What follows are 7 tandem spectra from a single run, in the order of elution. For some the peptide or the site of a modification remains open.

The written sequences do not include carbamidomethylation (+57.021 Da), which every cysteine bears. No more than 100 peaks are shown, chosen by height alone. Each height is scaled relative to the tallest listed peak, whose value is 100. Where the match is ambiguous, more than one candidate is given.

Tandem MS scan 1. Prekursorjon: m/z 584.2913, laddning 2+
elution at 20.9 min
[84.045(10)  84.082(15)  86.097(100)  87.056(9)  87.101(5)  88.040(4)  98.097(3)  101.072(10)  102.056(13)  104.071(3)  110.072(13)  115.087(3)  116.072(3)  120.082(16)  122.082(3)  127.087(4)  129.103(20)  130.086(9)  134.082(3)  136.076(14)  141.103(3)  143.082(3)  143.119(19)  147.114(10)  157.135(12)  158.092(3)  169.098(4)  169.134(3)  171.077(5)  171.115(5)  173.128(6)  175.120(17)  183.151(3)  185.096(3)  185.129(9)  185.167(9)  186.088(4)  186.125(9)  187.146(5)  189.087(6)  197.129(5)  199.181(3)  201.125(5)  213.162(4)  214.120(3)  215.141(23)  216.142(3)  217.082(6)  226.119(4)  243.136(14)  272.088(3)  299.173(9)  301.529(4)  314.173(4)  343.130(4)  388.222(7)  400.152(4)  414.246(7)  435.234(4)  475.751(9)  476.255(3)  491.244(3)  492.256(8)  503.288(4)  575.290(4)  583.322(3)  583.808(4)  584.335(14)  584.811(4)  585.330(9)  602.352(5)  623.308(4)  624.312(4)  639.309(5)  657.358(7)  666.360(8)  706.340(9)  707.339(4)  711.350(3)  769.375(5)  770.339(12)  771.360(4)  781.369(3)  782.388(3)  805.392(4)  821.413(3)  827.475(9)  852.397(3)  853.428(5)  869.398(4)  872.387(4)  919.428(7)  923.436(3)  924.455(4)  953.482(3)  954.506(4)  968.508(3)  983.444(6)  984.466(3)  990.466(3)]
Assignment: LANVM(+15.99)MGPYR
Estimated probability: 90%
Next best: LANVMM(+15.99)GPYR - 5%
Elemental formula: C50H82N14O14S2 | Protein match: Vinculin (VCL, P18206)
Ion assignments for the leading candidate: 86.097 is immonium L/I; 175.120 is y1; 136.076 is immonium Y; 770.339 is y6; 157.135 is a2; 706.340 is y6-CH4SO; 87.056 is immonium N; 185.129 is b2; 299.173 is b3; 492.256 is y4; 983.444 is y8; 87.101 is immonium L/I+i; 575.290 is precursor-H2O^2; 623.308 is y5; 869.398 is y7; 435.234 is y3; 707.339 is y6-CH4SO+i; 158.092 is y1-NH3

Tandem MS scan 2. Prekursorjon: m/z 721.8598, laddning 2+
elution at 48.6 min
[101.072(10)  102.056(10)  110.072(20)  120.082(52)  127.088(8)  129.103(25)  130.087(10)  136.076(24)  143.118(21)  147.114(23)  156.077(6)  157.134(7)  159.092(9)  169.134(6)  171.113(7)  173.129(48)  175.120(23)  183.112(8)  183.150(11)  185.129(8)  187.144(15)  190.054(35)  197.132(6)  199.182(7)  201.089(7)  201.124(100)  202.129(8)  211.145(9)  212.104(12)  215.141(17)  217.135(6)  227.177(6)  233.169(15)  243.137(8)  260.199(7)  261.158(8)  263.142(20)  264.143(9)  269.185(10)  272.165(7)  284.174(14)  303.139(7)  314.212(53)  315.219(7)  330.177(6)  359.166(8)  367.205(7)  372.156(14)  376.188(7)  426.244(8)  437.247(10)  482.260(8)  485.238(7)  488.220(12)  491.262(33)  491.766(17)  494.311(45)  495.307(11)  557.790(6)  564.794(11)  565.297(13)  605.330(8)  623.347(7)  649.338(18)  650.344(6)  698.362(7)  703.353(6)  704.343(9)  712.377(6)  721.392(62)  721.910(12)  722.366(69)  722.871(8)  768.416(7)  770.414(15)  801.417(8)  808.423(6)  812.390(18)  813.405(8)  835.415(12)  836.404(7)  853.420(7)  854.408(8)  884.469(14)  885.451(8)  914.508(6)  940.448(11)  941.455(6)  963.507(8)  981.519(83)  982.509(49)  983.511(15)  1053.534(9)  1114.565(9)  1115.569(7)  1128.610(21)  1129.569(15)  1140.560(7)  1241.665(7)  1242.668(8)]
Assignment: (+42.01)-M(+15.99)LSLQYPDVYR
Estimated probability: 90%
Elemental formula: C65H99N15O20S | Protein match: Prolyl endopeptidase (PREP, P48147)
Ion assignments: 190.054 is b1; 136.076 is immonium Y; 175.120 is y1; 812.390 is y6; 649.338 is y5; 372.156 is b3-H2O; 940.448 is y7; 101.072 is immonium Q; 437.247 is y3; 1053.534 is y8; 1140.560 is y9; 485.238 is b4-H2O; 303.139 is b2; 650.344 is y5+i; 941.455 is y7+i
Apparently also in the isolation window: SLIFPNFEPLHK, 2+, precursor 721.40. Ions: 147.114 is y1; 201.124 is b2; 623.347 is y5; 770.414 is y6; 981.519 is y8; 1241.665 is y10

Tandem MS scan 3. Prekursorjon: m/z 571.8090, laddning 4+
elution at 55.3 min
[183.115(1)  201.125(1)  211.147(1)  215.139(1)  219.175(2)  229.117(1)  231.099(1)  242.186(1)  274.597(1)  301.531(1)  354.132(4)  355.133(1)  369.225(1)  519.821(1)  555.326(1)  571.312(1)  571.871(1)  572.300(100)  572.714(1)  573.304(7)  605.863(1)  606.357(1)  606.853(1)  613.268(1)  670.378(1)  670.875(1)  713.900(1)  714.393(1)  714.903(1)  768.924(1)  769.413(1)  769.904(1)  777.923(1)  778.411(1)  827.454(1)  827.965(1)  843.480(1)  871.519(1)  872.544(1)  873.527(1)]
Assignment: DLTATEVQSETALLTWRPPR
Estimated probability: 90%
Elemental formula: C100H162N28O33 | Protein match: Tenascin (TNC, P24821)
Ion assignments: 201.125 is a2; 713.900 is y12^2; 605.863 is y10^2; 777.923 is y13^2; 769.413 is y13-NH3^2; 670.378 is y11^2; 229.117 is b2; 369.225 is y3; 555.326 is y9^2; 670.875 is y11^2+i; 768.924 is y13-H2O^2; 519.821 is y8^2; 827.454 is y14^2

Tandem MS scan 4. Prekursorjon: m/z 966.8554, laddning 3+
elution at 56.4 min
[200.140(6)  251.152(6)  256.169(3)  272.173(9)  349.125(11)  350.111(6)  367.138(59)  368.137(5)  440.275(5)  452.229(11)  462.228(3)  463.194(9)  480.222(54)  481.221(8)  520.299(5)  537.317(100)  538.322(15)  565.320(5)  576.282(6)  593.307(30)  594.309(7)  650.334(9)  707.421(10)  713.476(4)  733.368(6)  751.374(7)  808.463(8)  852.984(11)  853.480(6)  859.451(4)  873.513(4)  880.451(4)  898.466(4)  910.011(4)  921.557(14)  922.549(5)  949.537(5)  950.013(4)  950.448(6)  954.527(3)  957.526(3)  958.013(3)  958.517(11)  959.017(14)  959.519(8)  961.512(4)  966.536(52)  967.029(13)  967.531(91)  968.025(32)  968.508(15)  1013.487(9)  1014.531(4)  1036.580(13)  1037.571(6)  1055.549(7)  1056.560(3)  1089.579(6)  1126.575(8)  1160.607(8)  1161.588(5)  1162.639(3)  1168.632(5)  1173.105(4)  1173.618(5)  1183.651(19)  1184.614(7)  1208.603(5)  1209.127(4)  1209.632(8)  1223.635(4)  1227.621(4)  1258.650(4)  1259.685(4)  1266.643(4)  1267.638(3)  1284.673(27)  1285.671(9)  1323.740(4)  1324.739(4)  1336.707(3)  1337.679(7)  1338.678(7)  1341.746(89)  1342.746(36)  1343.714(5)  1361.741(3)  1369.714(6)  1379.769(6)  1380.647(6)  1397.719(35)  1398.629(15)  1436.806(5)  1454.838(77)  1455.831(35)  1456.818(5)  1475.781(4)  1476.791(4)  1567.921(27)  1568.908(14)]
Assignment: AKAIVAGDEVIQEVDTVASECPSLRIK
Estimated probability: 90%
Elemental formula: C124H212N34O43S
Ion assignments: 1160.607 is y10; 1089.579 is y9; 200.140 is b2; 1208.603 is y22^2; 1343.714 is y12-NH3; 1173.105 is y21^2; 873.513 is y7; 1475.781 is y13; 713.476 is y6; 1476.791 is y13+i; 954.527 is b10
Apparently also in the isolation window: DNHLLGTFDLTGIPPAPR, 2+, precursor 967.52. Ions: 272.173 is y2; 367.138 is b3; 593.307 is b5; 650.334 is b6; 1013.487 is b9; 1126.575 is b10; 1227.621 is b11; 1397.719 is b13

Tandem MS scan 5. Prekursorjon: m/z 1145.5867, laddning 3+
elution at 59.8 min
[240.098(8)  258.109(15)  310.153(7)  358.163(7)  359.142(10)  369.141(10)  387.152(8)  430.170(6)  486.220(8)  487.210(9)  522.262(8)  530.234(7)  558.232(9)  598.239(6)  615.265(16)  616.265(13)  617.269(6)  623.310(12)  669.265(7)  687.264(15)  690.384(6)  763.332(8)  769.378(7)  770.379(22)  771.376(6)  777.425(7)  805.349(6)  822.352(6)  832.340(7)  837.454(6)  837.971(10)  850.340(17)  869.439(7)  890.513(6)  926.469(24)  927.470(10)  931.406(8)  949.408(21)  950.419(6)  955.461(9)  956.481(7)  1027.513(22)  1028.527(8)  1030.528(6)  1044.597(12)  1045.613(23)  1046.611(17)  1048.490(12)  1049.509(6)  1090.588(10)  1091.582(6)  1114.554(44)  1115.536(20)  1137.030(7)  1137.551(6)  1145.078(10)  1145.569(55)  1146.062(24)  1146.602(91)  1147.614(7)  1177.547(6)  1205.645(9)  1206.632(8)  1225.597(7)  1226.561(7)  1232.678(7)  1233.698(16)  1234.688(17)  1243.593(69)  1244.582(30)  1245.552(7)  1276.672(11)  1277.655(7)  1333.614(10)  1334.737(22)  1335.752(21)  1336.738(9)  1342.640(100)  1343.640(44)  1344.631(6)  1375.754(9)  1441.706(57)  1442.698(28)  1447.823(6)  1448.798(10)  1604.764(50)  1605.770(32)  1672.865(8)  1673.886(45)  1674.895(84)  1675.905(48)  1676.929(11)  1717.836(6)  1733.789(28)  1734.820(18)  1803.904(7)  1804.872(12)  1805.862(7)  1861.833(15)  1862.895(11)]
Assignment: AHTTSTGLWGLVNNAGHNEVVADAELSPVATFR
Estimated probability: 90%
Elemental formula: C150H232N44O49 | Protein match: 11-beta-hydroxysteroid dehydrogenase type 2 (HSD11B2, P80365)
Ion assignments: 1145.569 is precursor^3; 1115.536 is b22^2; 1276.672 is y12; 1090.588 is y10; 927.470 is a9; 955.461 is b9; 1206.632 is b12-H2O; 310.153 is b3; 777.425 is y7; 769.378 is b8; 956.481 is y18^2; 690.384 is y6; 1091.582 is y10+i; 1717.836 is b17; 890.513 is y8

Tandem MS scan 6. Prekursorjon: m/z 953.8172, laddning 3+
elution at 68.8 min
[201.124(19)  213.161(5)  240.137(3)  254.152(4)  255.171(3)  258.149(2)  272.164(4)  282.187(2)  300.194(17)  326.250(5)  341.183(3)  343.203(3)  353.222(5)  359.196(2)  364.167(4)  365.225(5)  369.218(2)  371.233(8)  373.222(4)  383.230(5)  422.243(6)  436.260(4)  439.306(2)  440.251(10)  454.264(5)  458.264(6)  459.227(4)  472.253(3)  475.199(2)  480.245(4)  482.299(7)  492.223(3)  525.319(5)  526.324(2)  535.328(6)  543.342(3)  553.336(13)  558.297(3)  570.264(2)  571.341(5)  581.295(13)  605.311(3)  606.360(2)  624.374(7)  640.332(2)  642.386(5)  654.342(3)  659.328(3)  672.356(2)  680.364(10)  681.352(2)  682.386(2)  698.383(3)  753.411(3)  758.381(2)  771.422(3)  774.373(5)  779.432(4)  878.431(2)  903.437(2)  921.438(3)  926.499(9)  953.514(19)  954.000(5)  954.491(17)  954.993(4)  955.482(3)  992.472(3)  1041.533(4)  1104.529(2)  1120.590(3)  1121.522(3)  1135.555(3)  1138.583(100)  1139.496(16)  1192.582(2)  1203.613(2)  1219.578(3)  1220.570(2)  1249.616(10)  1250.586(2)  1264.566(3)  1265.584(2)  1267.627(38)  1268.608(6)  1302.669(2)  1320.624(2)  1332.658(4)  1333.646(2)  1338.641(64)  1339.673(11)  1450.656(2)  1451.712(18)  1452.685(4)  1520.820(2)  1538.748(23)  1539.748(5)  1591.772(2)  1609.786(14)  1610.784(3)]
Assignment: VILITPTPLCETAWEEQCIIQGCK
Estimated probability: 90%
Elemental formula: C125H203N31O39S3 | Protein match: Isoamyl acetate-hydrolyzing esterase 1 homolog (IAH1, Q2TAA2)
Ion assignments: 213.161 is b2; 326.250 is b3; 364.167 is y3; 605.311 is y5; 492.223 is y4; 1264.566 is y10; 878.431 is y7; 1450.656 is y11; 475.199 is y4-NH3

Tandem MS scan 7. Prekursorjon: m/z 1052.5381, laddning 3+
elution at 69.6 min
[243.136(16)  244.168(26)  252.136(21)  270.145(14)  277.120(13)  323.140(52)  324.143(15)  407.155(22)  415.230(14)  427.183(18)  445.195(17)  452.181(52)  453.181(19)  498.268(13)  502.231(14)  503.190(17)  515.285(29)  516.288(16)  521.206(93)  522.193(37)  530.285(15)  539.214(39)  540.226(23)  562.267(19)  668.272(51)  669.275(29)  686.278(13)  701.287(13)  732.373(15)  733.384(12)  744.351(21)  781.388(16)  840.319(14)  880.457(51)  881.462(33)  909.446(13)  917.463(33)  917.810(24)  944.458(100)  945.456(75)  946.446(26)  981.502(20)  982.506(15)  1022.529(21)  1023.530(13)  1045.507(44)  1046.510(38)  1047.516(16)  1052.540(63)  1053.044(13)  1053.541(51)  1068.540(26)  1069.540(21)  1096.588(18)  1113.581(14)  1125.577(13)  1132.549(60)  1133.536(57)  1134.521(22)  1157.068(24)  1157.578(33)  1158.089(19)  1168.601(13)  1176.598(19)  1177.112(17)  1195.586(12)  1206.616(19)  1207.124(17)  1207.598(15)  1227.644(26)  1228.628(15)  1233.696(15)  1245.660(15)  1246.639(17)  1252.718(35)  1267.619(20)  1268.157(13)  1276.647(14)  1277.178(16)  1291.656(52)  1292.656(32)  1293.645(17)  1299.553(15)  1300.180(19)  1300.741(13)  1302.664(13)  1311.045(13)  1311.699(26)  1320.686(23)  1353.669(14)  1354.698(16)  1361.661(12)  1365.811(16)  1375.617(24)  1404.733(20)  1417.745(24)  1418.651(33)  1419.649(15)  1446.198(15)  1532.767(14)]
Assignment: LEDSLWVSLTDQHVQLPMAM(+15.99)TAENLAVK
Estimated probability: 60%
Next best: LEDSLWVSLTDQHVQLPM(+15.99)AMTAENLAVK - 25%
Protein match: 3-ketoacyl-CoA thiolase, mitochondrial (ACAA2, P42765)
Ion assignments for the leading candidate: 1291.656 is y12; 1157.578 is y21^2+i; 1292.656 is y12+i; 1227.644 is y12-CH4SO; 1157.068 is y21^2; 744.351 is b6; 1404.733 is y13; 981.502 is b17^2; 1176.598 is y11-H2O; 1206.616 is y22^2; 1158.089 is y21^2+2i; 427.183 is b4-H2O; 1207.124 is y22^2+i; 445.195 is b4; 243.136 is b2; 1532.767 is y14; 1113.581 is y20^2

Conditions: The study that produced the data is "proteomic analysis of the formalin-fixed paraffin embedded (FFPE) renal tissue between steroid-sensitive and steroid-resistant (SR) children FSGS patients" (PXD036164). The sample was taken from Homo sapiens. The sample: material: kidney biopsy, formalin-fixed paraffin-embedded; clinical group: focal segmental glomerulosclerosis (children). Digestion: trypsin. The instrument was Q Exactive HF, and the fragmentation method was HCD.